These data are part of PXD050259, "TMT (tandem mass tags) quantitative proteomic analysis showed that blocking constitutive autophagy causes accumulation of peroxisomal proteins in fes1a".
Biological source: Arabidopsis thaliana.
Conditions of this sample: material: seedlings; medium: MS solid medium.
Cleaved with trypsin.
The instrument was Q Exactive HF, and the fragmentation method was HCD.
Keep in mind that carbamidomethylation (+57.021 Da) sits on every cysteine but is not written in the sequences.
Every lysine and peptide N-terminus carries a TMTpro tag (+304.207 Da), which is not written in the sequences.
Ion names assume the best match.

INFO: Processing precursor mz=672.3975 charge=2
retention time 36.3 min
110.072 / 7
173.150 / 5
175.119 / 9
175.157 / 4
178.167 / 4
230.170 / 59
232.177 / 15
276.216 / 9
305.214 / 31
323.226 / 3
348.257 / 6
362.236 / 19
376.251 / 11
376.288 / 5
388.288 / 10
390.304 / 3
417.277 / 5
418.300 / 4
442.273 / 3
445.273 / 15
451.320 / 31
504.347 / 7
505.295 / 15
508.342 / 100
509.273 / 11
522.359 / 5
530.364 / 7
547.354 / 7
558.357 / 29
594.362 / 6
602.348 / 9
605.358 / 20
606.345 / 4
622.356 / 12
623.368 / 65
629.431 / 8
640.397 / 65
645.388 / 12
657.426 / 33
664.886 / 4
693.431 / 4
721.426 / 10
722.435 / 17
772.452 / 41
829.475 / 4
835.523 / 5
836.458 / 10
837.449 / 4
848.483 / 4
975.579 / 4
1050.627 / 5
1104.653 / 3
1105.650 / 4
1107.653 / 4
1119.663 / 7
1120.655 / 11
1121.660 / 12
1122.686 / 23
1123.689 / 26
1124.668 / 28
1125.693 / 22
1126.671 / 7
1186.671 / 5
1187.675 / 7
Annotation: 305.214 [tag ion]; 362.236 [b1]; 445.273 [b2-CH4SO]; 451.320 [y1]; 508.342 [y2]; 509.273 [b2]; 558.357 [b3-CH4SO]; 594.362 [a3]; 605.358 [y3-H2O]; 606.345 [y3-NH3]; 622.356 [b3]; 623.368 [y3]; 640.397 [precursor-CH4SO²⁺]; 657.426 [b4-CH4SO]; 693.431 [a4]; 721.426 [b4]; 722.435 [y4]; 772.452 [b5-CH4SO]; 829.475 [b6-CH4SO]; 835.523 [y5]; 836.458 [b5]
Putative peptide: GM[Oxidation]LVN[Deamidated]GK
Certainty: confident, 99%
Calculated monoisotopic mass: 1342.7776 Da | Precursor mass error: +2.1 ppm | Share of listed intensity explained: 56% | Backbone bonds with an ion: 6 of 6 | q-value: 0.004 | Neutral mass: 1342.780 Da | Residues the ladder does not order: none